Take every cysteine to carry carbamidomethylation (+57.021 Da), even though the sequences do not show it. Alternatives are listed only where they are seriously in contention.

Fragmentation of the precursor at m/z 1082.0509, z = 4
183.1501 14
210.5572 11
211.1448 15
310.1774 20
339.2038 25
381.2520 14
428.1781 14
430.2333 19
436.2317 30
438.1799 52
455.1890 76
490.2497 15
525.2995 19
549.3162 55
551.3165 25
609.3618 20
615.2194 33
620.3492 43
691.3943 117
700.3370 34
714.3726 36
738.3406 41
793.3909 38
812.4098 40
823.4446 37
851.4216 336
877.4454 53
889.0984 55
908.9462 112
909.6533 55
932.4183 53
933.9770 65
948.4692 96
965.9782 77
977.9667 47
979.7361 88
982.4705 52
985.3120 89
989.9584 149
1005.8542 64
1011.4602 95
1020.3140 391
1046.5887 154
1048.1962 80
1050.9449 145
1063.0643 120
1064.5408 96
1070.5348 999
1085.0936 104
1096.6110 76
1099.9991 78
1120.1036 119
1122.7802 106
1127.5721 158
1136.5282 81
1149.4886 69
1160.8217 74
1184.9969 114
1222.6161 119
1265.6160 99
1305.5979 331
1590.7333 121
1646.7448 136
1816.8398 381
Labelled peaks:
y2: 310.1774
y4: 551.3165
y5: 714.3726
y6: 877.4454
y12: 1646.7448
y14: 1816.8398
y14++: 908.9462
y17++: 1070.5348
b4: 436.2317
b5: 549.3162
b6: 620.3492
b7: 691.3943
b8: 851.4216
b9: 948.4692
b12: 1305.5979
PL-CO internal: 183.1501
PL internal: 211.1448
PLQ internal: 339.2038
GLIP internal: 381.2520
PNQD internal: 455.1890
PLLGID internal: 609.3618
Interpretation: GHLQIAACPNQDPLQGTTGLIPLLGIDVW(+31.99)EHAYYLQYK (35%)
Observed mass: 4324.174 Da

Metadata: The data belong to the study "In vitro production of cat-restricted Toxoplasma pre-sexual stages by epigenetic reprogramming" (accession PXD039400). Species listed for the study: Homo sapiens and Toxoplasma gondii RH. Experimental condition: strain: RH AP2XII-1 mAID / AP2XI-2 mAID; material: infected human foreskin fibroblast cells; genotype: AP2XII-1 and AP2XI-2 conditional double knockdown (auxin-inducible degron); treatment: indole-3-acetic acid (AP2 depletion); time: 48 h; medium: DMEM with 10% fetal bovine serum. Proteins were digested with trypsin. The instrument used was Q Exactive HF.